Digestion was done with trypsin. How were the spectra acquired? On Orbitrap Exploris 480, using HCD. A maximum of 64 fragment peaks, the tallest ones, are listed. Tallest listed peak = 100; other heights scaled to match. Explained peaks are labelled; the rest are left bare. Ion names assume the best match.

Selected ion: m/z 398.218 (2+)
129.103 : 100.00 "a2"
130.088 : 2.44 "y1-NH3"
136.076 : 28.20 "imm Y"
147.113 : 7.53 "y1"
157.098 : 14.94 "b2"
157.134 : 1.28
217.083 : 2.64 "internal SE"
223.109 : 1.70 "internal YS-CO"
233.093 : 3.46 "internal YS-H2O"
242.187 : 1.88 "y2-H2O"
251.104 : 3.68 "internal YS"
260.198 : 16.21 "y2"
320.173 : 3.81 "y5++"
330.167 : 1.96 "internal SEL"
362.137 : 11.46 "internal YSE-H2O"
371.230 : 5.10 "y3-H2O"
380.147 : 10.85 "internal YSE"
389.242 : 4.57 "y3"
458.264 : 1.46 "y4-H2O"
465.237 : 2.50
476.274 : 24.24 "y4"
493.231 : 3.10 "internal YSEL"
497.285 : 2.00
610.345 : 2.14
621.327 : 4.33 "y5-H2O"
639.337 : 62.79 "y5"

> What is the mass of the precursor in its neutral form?
Applying (m/z − 1.00728) × 2 yields 794.421 Da.

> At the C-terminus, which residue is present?
Lysine, i.e. K.

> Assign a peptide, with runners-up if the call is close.
GVYSELK [99%]